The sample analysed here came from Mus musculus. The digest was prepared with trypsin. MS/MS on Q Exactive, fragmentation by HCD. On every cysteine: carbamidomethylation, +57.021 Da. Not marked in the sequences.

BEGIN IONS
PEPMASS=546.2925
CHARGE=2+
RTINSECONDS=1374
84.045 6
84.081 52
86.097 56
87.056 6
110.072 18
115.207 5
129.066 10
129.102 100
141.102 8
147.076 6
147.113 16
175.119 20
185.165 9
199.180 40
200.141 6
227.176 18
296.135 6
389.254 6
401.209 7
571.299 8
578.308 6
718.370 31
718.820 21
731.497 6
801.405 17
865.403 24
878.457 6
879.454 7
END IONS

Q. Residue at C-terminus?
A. Lysine, written K.

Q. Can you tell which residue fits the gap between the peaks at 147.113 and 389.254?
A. Peak-to-peak difference 242.141; matches lysine (K) with a diglycine remnant of ubiquitin, residue mass 242.138.

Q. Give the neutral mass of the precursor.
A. 1090.570 Da; that is (m/z − 1.00728) times 2.

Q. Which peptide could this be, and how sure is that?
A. LLM[Oxidation]AEEK[GG]K
Assignment confidence: firm, 98%
Not ruled out: nothing close

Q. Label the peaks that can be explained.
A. y1 +K = 147.113, y2 +K[GG] = 389.254, y5 +AEE = 718.370, y6 +M[Oxidation] = 865.403, b2 +LL = 227.176, y1-H2O = 129.102, y6-CH4SO = 801.405, a2 = 199.180, immonium E-H2O = 84.045, immonium K-NH3 = 84.081, immonium L/I = 86.097

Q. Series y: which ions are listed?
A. y1, y2, y5 and y6.

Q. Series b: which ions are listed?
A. b2.